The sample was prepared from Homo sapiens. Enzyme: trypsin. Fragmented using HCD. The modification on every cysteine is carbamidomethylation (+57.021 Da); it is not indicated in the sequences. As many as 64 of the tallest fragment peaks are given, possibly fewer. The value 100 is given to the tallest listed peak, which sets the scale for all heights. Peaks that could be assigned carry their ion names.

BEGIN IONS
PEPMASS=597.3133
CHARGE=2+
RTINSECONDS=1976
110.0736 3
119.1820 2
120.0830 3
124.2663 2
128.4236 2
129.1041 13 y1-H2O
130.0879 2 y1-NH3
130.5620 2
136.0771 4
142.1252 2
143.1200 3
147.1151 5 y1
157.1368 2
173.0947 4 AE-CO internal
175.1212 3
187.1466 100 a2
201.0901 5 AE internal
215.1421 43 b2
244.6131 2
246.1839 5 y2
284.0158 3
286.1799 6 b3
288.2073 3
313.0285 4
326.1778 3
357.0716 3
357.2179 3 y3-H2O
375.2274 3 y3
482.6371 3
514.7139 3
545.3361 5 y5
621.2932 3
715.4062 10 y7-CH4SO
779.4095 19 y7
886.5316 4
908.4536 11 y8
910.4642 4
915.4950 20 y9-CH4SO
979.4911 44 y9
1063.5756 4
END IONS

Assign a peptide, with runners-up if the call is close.
TLAESM[Oxidation]GIEVK
Confidence: high